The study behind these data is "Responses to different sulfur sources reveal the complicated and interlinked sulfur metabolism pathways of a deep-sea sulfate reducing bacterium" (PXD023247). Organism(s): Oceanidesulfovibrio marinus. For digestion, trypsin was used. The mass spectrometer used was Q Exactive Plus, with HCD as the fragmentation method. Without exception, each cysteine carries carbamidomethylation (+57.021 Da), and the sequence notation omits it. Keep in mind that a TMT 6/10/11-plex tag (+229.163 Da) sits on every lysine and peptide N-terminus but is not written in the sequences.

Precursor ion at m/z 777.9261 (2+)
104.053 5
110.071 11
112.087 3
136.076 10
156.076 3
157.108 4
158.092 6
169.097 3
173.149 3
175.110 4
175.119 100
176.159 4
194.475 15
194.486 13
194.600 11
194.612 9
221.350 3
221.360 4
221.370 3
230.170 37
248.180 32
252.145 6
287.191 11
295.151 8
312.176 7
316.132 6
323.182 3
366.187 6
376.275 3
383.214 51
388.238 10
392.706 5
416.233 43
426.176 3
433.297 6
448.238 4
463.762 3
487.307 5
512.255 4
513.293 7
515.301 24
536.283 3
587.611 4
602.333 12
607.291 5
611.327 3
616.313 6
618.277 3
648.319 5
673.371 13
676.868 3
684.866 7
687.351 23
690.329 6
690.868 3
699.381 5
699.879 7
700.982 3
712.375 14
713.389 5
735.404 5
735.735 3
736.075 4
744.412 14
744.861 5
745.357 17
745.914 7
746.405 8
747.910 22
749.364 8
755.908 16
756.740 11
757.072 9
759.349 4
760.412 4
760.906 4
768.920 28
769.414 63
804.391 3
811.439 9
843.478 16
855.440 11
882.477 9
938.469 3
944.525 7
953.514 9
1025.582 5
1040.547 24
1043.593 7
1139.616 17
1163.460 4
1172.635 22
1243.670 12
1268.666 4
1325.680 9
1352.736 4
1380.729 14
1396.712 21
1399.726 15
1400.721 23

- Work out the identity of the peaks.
  110.071 is immonium H, 112.087 is immonium R-NH3, 157.108 is y1-H2O+, 158.092 is y1-NH3+, 175.119 is y1+, 230.170 is cleaved tag, 287.191 is b1+, 295.151 is y2-NH3+, 312.176 is y2+, 366.187 is y3-NH3+, 383.214 is y3+, 388.238 is a2+, 416.233 is b2+, 487.307 is a3+, 512.255 is y4+, 515.301 is b3+, 602.333 is b4+, 611.327 is y5+, 673.371 is b5+, 690.868 is b12++, 712.375 is y6+, 744.412 is b6+, 768.920 is p-H2O++, 769.414 is p-NH3++, 811.439 is y7+, 843.478 is b7+, 882.477 is y8+, 944.525 is b8+, 953.514 is y9+, 1025.582 is b9-H2O+, 1040.547 is y10+, 1043.593 is b9+, 1139.616 is y11+, 1172.635 is b10+, 1243.670 is b11+, 1268.666 is y12+, 1352.736 is a12+, 1380.729 is b12+

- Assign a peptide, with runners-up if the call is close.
  GEVSAAVTVEAHR
ID confidence: 99%

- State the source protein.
  Large ribosomal subunit protein uL15 (rplO, A0A6P1ZGD1), residues 115 to 127.